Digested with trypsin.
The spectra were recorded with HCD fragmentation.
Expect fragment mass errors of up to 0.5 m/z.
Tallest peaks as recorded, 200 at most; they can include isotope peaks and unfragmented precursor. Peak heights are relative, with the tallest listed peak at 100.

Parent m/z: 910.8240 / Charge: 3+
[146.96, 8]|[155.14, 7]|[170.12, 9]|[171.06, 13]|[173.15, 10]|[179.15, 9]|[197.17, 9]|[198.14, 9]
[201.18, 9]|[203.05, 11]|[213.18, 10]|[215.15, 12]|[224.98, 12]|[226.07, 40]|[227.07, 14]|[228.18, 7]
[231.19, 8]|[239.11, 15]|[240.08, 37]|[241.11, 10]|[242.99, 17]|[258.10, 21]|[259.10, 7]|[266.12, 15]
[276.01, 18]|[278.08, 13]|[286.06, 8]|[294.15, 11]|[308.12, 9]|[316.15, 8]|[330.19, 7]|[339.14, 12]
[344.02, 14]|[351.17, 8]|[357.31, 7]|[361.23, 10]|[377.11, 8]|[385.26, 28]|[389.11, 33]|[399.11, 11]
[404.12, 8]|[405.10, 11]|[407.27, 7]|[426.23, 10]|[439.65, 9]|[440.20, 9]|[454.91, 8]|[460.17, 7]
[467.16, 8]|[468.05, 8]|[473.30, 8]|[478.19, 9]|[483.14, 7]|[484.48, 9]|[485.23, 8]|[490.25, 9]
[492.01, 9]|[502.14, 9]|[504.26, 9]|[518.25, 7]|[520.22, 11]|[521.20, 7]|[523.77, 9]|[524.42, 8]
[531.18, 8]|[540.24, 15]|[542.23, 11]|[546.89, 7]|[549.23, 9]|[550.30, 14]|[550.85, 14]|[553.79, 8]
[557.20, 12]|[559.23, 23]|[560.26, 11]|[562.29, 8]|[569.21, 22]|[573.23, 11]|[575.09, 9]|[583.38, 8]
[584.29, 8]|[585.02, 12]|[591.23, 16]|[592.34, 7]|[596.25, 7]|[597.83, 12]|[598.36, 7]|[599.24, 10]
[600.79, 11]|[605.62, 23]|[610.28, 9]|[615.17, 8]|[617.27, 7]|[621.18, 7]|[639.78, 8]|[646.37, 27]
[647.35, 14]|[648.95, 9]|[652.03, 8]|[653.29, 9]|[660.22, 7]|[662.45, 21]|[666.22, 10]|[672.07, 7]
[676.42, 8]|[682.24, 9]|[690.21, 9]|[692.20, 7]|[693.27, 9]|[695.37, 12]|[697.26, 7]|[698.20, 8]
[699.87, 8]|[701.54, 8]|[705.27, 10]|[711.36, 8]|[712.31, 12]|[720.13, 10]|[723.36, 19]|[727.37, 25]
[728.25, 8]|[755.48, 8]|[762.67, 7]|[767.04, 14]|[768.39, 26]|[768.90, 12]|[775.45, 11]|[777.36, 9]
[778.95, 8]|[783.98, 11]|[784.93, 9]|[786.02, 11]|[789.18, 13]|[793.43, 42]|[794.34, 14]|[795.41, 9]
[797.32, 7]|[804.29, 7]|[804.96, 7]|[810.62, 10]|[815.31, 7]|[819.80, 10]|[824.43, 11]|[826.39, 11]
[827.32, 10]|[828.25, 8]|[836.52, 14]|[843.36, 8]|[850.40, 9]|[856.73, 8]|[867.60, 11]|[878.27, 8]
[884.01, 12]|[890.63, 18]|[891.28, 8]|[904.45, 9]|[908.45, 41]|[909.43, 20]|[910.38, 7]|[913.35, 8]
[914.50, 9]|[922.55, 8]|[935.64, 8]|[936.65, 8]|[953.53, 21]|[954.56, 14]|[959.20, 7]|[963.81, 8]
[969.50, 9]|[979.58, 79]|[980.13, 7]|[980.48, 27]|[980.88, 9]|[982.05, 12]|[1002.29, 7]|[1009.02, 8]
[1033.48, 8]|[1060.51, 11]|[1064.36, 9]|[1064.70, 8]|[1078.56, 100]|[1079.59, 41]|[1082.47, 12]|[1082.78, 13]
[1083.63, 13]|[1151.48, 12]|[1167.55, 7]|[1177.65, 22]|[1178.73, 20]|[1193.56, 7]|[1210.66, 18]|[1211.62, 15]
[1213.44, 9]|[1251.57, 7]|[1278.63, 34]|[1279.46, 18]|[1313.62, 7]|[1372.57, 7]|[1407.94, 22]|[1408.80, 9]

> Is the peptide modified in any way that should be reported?
No reportable modification.

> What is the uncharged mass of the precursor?
2729.450 Da; that is (m/z − 1.00728) times 3.

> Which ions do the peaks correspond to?
389.11 y3 +LEK; 646.37 y6 +SGL; 793.43 y7 +F; 908.45 y8 +D; 979.58 y9 +A; 1078.56 y10 +V; 1177.65 y11 +V; 1278.63 y12 +T; 385.26 b3 +KQK; 610.28 b5 +PQ; 723.36 b6 +I; 824.43 b7 +T; 953.53 b8 +E; 1210.66 b10 +EQ; 662.45 b11²⁺ +L; 777.36 b13²⁺ +ET; 969.50 b17²⁺; 258.10 y2-H2O; 239.11 b2-H2O; 240.08 b2-NH3; 1193.56 b10-NH3; 357.31 a3; 647.35 y6+i; 794.34 y7+i; 909.43 y8+i; 954.56 b8+i; 1079.59 y10+i; 1178.73 y11+i; 1211.62 b10+i; 1279.46 y12+i

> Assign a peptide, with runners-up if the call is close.
KQKPQITEEQLETVVADFSGLLEK
Estimated probability: 0.99

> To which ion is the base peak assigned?
The ion y10 gives the peak at m/z 1078.56; it corresponds to the last 10 residues (VADFSGLLEK), charge 1+.